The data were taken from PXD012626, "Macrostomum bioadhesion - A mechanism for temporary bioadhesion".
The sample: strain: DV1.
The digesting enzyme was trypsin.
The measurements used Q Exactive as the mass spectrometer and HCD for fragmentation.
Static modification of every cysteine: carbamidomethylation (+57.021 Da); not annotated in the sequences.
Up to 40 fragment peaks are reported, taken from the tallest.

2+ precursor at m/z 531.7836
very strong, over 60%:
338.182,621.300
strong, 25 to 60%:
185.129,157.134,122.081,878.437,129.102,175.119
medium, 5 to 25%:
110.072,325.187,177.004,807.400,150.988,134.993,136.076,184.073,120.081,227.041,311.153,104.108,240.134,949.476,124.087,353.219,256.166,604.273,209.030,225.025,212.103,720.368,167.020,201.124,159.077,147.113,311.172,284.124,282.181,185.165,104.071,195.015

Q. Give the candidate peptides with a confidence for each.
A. LAASVPADYR
Confidence in the match: secure

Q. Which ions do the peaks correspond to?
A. y2 338.182, y5 621.300, b2 185.129, a2 157.134, y8 878.437, y1 175.119, b4-H2O 325.187, y7 807.400, immonium Y 136.076, y5^2+ 311.153, y9 949.476, b3 256.166, y5-NH3 604.273, y6 720.368, int AS 159.077, int PAD 284.124